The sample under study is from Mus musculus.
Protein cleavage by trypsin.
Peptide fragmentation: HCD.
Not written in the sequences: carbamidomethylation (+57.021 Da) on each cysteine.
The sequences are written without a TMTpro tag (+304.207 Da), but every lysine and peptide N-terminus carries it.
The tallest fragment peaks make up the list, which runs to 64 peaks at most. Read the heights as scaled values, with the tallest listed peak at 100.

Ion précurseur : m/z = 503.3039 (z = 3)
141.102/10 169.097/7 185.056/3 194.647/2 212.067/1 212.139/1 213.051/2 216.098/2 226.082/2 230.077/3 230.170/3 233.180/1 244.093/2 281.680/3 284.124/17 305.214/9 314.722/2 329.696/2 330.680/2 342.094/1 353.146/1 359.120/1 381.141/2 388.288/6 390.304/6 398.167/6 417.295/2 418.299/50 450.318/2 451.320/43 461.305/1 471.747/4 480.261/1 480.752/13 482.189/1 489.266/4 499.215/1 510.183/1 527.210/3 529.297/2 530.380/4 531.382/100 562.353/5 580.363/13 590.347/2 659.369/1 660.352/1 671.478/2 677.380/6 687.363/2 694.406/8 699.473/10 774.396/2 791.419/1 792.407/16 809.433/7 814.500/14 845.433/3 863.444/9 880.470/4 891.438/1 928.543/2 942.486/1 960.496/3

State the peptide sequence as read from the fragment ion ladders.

Precursor m/z 503.3039, charge 3+, neutral mass 1506.890 Da.

y series, C-terminal residue first, counted from water plus a proton (19.018):
y1 451.320: +432.302 = K(+304.21)
y2 580.363: +129.043 = E
y3 694.406: +114.043 = N
y4 809.433: +115.027 = D
y5 880.470: +71.037 = A
From the last y ion to the whole peptide (MH+): 627.43 = an unread stretch

b ions, from the N-terminus, starting at a proton (1.007):
b1 418.299: +417.292 = L/I with the terminal +304.21
b2 531.382: +113.083 = L/I
b4 699.473: +168.091 = maybe A + P; order not shown
b5 814.500: +115.027 = D
b6 928.543: +114.043 = N
Subtract the last b ion from the whole peptide (MH+, less water): 561.34 = maybe E + K(+304.21); order not shown

b 531.382 plus y 880.470 differs from the neutral mass plus two protons by 97.05 = P

Assigned peptide LIPADNEK, theoretical mass 1506.890 Da. The steps do not tell L from I, so the letters chosen there are not shown by the ladders.

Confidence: 0.99
Explained peaks: b2 531.382; b1 418.299; y1 451.320; int PAD 284.124; y4-17 792.407; b5 814.500; y2 580.363; y6-17^2 480.752; b4 699.473; int PA-28 141.102; cleaved tag 305.214; y5-17 863.444; y3 694.406; int PA 169.097; y4 809.433; a1 390.304; y3-17 677.380; int PADN 398.167; y2-18 562.353; y6^2 489.266; y5 880.470; y6-17 960.496; int PADNE 527.210; int DN 230.077; y2-18^2 281.680; int NE-18 226.082; b6 928.543; int NE-28 216.098; a4 671.478; int NE 244.093; y6-18^2 480.261; int DNE 359.120; y4-18 791.419